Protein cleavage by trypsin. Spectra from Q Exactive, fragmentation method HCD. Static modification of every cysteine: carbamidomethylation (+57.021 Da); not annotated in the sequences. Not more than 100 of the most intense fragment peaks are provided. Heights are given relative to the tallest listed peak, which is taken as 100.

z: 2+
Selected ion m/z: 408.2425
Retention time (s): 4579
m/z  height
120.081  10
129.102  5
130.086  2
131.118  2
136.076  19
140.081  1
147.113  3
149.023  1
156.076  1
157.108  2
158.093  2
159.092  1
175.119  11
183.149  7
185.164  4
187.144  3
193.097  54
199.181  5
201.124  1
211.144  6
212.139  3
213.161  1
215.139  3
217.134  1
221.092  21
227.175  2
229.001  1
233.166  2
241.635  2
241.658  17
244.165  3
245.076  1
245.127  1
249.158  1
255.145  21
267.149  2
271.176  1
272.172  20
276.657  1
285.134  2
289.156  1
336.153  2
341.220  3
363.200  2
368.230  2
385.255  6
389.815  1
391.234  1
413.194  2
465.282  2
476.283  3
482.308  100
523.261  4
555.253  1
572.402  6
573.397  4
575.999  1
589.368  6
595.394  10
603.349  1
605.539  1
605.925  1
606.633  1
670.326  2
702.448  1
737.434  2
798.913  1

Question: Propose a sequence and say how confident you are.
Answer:
1. GYLPLPR [99%]

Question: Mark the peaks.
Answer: 136.076 immonium Y | 157.108 y1-H2O | 158.093 y1-NH3 | 175.119 y1 | 183.149 int. LP-CO | 193.097 a2 | 211.144 int. LP | 221.092 b2 | 241.658 y4 2+ | 255.145 y2-NH3 | 272.172 y2 | 368.230 y3-NH3 | 385.255 y3 | 465.282 y4-NH3 | 482.308 y4 | 595.394 y5

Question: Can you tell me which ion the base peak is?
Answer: Peak at m/z 482.308, assigned y4: the last 4 residues (PLPR), charge 1+.

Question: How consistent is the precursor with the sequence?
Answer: m/z (calc) = 408.2423; error = +0.4 ppm.

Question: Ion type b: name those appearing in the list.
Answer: b2.